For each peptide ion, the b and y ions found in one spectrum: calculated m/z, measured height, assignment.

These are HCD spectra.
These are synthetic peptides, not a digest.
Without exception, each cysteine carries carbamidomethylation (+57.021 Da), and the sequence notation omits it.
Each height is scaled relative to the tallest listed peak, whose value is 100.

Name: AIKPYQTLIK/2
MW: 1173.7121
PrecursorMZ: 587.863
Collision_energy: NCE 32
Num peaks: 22
147.113 12 y1
185.128 6 b2
260.197 7 y2
313.223 1 b3
351.203 1 b6²⁺
373.281 3 y3
383.229 1 y6²⁺
401.727 1 b7²⁺
410.276 1 b4
431.755 7 y7²⁺
458.269 1 b8²⁺
474.329 5 y4
495.803 44 y8²⁺
552.345 1 y9²⁺
602.387 4 y5
701.398 1 b6
765.451 6 y6
802.446 3 b7
862.503 100 y7
915.530 3 b8
990.598 15 y8
1028.614 1 b9

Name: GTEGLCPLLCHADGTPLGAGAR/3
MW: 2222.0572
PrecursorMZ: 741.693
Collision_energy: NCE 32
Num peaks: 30
159.076 16 b2
175.119 12 y1
246.156 3 y2
288.119 4 b3
303.178 5 y3
321.190 6 y7²⁺
345.140 9 b4
374.215 5 y4
431.236 15 y5
458.225 7 b5
544.320 5 y6
561.786 13 y12²⁺
618.255 3 b6
641.373 45 y7
641.802 12 y13²⁺
698.344 24 y14²⁺
754.886 7 y15²⁺
799.442 35 y9
803.412 100 y16²⁺
883.427 54 y17²⁺
914.469 31 y10
939.969 5 y18²⁺
941.476 5 b9
968.480 21 y19²⁺
985.506 34 y11
1033.001 7 y20²⁺
1122.565 27 y12
1282.596 20 y13
1395.680 6 y14
1605.817 3 y16

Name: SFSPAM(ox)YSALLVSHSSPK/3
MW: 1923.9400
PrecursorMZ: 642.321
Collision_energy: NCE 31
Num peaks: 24
147.113 40 y1
235.108 100 b2
244.166 23 y2
278.148 6 y5²⁺
321.664 6 y6²⁺
322.140 23 b3
331.198 13 y3
371.198 16 y7²⁺
418.230 20 y4
427.740 5 y8²⁺
555.289 26 y5
563.317 5 y11²⁺
637.265 7 b6
644.848 25 y12²⁺
718.366 30 y13²⁺
741.389 61 y7
753.885 25 y14²⁺
802.411 69 y15²⁺
845.927 53 y16²⁺
854.473 52 y8
967.557 29 y9
1038.594 24 y10
1125.626 35 y11
1288.690 18 y12

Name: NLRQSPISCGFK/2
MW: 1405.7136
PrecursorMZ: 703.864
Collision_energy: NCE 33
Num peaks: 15
147.113 100 y1
294.181 36 y2
351.203 60 y3
384.235 27 b3
511.233 61 y4
590.301 17 y10²⁺
598.265 92 y5
599.326 63 b5
808.402 33 y7
809.463 96 b7
896.495 45 b8
1023.493 24 y9
1056.526 27 b9
1113.547 89 b10
1260.615 57 b11

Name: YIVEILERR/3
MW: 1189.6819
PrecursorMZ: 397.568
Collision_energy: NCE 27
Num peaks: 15
166.114 1 y2²⁺
175.119 3 y1
230.635 1 y3²⁺
277.155 3 b2
287.177 1 y4²⁺
331.220 2 y2
343.719 6 y5²⁺
376.223 1 b3
408.240 9 y6²⁺
457.775 100 y7²⁺
460.263 1 y3
514.317 32 y8²⁺
573.347 1 y4
686.431 1 y5
815.473 1 y6

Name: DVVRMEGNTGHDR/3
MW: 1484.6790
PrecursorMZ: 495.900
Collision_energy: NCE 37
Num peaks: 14
175.119 100 y1
214.106 27 y3²⁺
215.103 20 b2
290.146 22 y2
293.141 10 y5²⁺
427.205 31 y3
470.272 12 b4
484.226 64 y4
585.274 27 y5
601.313 9 b5
636.299 46 y11²⁺
730.355 16 b6
787.377 21 b7
901.420 19 b8